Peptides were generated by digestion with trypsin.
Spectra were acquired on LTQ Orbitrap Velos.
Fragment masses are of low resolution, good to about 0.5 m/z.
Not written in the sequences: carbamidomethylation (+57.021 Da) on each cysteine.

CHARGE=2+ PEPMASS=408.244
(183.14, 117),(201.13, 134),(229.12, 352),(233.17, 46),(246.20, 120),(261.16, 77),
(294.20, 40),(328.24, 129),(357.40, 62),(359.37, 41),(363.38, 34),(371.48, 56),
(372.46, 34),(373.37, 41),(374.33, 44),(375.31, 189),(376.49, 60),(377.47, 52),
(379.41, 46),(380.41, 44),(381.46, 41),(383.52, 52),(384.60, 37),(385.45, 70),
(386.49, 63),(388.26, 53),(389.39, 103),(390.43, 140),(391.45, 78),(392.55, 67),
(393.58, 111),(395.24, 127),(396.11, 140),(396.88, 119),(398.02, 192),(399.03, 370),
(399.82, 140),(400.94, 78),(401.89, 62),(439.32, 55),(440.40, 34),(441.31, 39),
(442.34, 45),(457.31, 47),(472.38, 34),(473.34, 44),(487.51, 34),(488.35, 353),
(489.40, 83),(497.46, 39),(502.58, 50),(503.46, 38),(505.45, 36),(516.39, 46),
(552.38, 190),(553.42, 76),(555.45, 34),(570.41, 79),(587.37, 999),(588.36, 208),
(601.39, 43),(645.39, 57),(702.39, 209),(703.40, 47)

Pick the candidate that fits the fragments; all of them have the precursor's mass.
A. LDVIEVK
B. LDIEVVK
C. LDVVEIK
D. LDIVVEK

A, which is LDVIEVK. Series b and y, matched ions: 10 for A, 6 for B, 7 for C and 6 for D.

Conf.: 0.98
Annotated peaks: a_2 201.13, b_2 229.12, y_2 246.20, b_3 328.24, y_3 375.31, y_3 isotope 376.49, prec-H2O²⁺ 399.03, b_4 441.31, y_4 488.35, y_4 isotope 489.40, b_5-H2O 552.38, b_5-H2O isotope 553.42, y_5 587.37, y_5 isotope 588.36, y_6 702.39, y_6 isotope 703.40